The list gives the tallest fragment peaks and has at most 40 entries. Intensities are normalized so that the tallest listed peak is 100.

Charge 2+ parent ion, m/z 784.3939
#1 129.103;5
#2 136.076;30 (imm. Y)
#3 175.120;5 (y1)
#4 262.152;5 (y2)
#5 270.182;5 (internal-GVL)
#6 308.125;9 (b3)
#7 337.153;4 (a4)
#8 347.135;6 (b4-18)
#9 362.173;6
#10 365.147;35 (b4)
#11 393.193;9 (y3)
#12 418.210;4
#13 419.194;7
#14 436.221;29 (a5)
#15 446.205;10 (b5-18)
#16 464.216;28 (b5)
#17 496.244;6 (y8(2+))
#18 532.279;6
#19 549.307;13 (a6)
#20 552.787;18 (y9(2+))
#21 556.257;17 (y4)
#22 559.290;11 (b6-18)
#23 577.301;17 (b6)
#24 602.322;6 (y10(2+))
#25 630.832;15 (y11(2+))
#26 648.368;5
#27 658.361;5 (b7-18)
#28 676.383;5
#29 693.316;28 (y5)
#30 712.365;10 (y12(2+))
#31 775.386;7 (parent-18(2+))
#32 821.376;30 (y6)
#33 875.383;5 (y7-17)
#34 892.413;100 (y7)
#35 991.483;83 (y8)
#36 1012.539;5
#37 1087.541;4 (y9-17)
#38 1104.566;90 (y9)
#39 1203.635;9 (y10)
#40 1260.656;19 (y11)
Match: SGYGVLVAQHYMSR
Assignment confidence: firm, 99%
Other candidates: nothing close
Mods: none; Molecular formula: C69H106N20O20S; Monoisotopic mass: 1566.7613 Da; Intensity explained: 94%; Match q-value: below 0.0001; From protein: Pyruvate ferredoxin oxidoreductase, alpha subunit (porA, Q72BR5); Protein's organism: Nitratidesulfovibrio vulgaris; Order not shown by the fragments: S1-G2

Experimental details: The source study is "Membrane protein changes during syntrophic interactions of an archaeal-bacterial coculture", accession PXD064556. Species listed for the study: Nitratidesulfovibrio vulgaris str. Hildenborough and Methanococcus maripaludis S2. Sample conditions: material: whole cells; medium: CCMA medium, anaerobic, 37 °C; time: stationary phase. The digestion used trypsin. Measured on Orbitrap Exploris 480 (HCD).